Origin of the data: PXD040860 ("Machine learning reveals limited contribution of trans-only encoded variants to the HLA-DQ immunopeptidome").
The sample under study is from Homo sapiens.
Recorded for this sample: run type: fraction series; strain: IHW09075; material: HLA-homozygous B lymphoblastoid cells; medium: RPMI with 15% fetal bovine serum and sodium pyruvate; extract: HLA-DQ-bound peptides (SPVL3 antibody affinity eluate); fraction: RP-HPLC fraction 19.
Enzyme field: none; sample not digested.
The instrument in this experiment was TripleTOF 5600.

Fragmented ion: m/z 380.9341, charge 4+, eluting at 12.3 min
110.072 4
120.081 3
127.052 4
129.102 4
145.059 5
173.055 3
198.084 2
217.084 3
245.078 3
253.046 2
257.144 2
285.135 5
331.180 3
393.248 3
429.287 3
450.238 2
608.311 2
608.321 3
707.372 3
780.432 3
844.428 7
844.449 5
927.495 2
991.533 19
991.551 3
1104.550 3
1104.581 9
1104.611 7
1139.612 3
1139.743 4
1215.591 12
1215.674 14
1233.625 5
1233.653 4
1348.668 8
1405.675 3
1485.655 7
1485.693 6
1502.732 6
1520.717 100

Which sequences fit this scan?
DGDEIFHVDM(ox)AKK
Estimated probability: 0.99

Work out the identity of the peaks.
* 608.311 = y5+
* 707.372 = y6+
* 844.428 = y7+
* 991.533 = y8+
* 331.180 = y8+++
* 1104.581 = y9+
* 1233.625 = y10+
* 1348.668 = y11+
* 450.238 = y11+++
* 1405.675 = y12+
* 173.055 = b2+
* 129.102 = y1-H2O+
* 429.287 = y4-CH4SO+
* 780.432 = y7-CH4SO+
* 927.495 = y8-CH4SO+
* 1215.591 = y10-H2O+
* 145.059 = a2+
* 1520.717 = prec+
* 110.072 = Imm-H
* 120.081 = Imm-F

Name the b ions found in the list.
b2.

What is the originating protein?
HLA class II histocompatibility antigen, DR alpha chain (HLA-DRA, P01903), residues 52 to 64.